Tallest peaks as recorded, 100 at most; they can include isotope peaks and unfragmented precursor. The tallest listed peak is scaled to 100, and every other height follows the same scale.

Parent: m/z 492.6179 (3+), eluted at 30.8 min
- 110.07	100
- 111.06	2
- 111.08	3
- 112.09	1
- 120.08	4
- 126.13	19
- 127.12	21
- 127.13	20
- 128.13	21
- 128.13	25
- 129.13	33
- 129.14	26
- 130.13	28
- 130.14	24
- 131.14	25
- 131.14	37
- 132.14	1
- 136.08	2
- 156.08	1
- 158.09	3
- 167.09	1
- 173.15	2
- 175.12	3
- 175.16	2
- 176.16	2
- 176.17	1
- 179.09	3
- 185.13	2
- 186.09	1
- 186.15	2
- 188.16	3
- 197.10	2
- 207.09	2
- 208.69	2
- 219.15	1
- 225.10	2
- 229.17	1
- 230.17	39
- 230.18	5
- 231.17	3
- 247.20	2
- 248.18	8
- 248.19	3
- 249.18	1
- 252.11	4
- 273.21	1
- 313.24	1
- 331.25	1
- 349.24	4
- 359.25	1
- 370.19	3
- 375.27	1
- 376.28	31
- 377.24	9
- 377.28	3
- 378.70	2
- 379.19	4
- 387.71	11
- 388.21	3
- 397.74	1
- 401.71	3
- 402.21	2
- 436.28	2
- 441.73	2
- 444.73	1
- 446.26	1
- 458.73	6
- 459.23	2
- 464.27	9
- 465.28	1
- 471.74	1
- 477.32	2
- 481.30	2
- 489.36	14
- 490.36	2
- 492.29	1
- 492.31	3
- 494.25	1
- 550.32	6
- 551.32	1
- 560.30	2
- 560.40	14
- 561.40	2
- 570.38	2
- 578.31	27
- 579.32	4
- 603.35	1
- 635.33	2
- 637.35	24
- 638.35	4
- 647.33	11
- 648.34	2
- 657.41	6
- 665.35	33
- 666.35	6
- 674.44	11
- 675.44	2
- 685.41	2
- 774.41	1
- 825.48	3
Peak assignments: imm H (110.07), tag ion (230.17), reporter ion (131.14), reporter ion (129.13), b4 (665.35), y1 (376.28), reporter ion (130.13), b3 (578.31), reporter ion (129.14), reporter ion (131.14), reporter ion (128.13), reporter ion (130.14), a4 (637.35), reporter ion (127.12), reporter ion (128.13), reporter ion (127.13), reporter ion (126.13), y3 (560.40), y2 (489.36), b4-H2O (647.33), y4 (674.44), b2 (464.27), b1 (377.24), b4 iso1 (666.35), b6++ (458.73), y4-NH3 (657.41), a3 (550.32), a1 (349.24), b3 iso1 (579.32), a4 iso1 (638.35), int. HN (252.11), imm F (120.08), b5++ (401.71), tag ion iso1 (231.17), imm H iso1 (111.08), int. NA-CO (158.09), y1 iso1 (377.28), y4 iso1 (675.44), int. SH-CO (197.10), int. SH-H2O (207.09), int. SH (225.10), b3-H2O (560.30), y3 iso1 (561.40), y2 iso1 (490.36), int. AL (185.13), a2 (436.28), b5++ iso1 (402.21), b6++ iso1 (459.23), b4-H2O iso1 (648.34), b7++ (494.25), b2-H2O (446.26), reporter ion iso1 (132.14), y5-NH3++ (397.74), b2 iso1 (465.28), int. NA (186.09), y1-NH3 (359.25), a3 iso1 (551.32)
Interpretation: [TMT6plex]-FSNSHNALK[TMT6plex]
P(correct): 99%
Formula: C60[13C]8H108N16[15N]2O18
Theoretical neutral mass: 1474.8298 Da
Precursor mass error: +1.4 ppm
Share of listed intensity explained: 87%
Bond coverage: 8 of 8
Protein match: Creatine kinase B-type (CKB, P12277)
Protein's organism: Homo sapiens
Precursor neutral mass: 1474.832 Da

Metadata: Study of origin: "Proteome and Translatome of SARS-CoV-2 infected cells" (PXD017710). Biological source: Homo sapiens. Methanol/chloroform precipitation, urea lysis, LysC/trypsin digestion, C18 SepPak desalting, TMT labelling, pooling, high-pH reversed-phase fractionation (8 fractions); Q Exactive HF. Conditions of this sample: run type: fraction series; material: cells; fraction: 8. The protease used was trypsin. Acquired on Q Exactive HF with HCD.